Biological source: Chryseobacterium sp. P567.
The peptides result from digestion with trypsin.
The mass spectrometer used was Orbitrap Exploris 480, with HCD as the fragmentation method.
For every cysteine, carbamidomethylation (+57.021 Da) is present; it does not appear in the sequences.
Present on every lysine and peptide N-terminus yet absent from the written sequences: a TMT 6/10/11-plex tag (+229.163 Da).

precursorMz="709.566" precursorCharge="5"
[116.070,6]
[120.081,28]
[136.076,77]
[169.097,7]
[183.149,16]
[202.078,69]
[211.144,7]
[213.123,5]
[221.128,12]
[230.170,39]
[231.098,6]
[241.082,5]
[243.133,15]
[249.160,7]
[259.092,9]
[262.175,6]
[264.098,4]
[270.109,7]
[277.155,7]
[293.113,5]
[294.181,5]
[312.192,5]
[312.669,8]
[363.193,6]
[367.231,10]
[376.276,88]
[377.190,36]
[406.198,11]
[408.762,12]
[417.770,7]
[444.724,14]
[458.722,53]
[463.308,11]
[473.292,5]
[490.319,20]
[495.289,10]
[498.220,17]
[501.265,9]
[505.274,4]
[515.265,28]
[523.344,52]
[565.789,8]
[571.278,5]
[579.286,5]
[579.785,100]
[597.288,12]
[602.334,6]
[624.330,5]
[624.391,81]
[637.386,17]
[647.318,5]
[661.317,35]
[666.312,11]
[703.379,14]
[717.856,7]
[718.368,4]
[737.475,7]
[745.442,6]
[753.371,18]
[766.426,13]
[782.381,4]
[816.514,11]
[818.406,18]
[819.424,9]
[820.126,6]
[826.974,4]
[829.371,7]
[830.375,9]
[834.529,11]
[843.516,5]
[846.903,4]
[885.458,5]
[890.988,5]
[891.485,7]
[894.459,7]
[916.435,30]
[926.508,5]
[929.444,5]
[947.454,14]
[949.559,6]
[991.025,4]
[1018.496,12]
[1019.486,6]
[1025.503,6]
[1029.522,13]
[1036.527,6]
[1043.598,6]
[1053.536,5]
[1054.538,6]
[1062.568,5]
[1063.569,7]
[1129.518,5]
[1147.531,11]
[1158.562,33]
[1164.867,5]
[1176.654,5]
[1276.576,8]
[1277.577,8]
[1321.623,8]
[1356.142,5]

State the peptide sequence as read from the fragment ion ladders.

The precursor has m/z 709.566 and charge 5+, which gives a neutral mass of 3542.794 Da.

y ions in order from the C-terminus, measured from water plus a proton (19.018):
y1 376.276: +357.258 = K(+229.16)
y2 523.344: +147.068 = F
y3 624.391: +101.047 = T
y4 737.475: +113.084 = L/I
y5 834.529: +97.054 = P
y6 949.559: +115.030 = D
Taking the last y ion from MH+ leaves 2594.24 = an open gap

b series, N-terminal end first, starting from the mass of a proton (1.007):
b1 367.231: +366.224 = H with the terminal +229.16
b2 495.289: +128.058 = Q
b3 624.330: +129.041 = E
b4 753.371: +129.041 = E
b5 916.435: +163.064 = Y
b6 1029.522: +113.087 = L/I
b7 1158.562: +129.040 = E
b8 1321.623: +163.061 = Y

Joining the ladders at b 1321.623 and y 949.559: 1273.63 = an open gap

Partial sequence: HQEEYLEY[gap 1273.63]DPLTFK. Each L may be isoleucine.

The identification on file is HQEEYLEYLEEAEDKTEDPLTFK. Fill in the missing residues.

LEEAEDK(+229.16)TE accounts for the 1273.63 gap (calc. 1273.624).
The peptide's calculated mass is 3542.791 Da.

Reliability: 99%
Peaks accounted for:
579.785	b7++
376.276	y1
624.391	y3
136.076	immonium Y
458.722	b5++
523.344	y2
230.170	tag ion
377.190	b4++
661.317	b8++
1158.562	b7
916.435	b5
120.081	immonium F
515.265	b6++
753.371	b4
183.149	internal PL-CO
243.133	internal LE
703.379	internal EDKT
1029.522	b6
408.762	y5-H2O++
834.529	y5
406.198	internal EYL
816.514	y5-H2O
367.231	b1
495.289	b2
259.092	internal EE
1321.623	b8
312.669	b3++
277.155	internal YL
249.160	internal YL-CO
417.770	y5++
891.485	y11++ isotope
737.475	y4
211.144	internal PL
717.856	b9++
231.098	internal TE
602.334	internal EDK
262.175	y2++
949.559	y6
571.278	b7-NH3++
890.988	y11++
293.113	internal EY
926.508	y12++
294.181	internal PLT-H2O
312.192	internal PLT
473.292	internal DK
241.082	internal EE-H2O
624.330	b3
846.903	b11++
991.025	y13++
782.381	b10++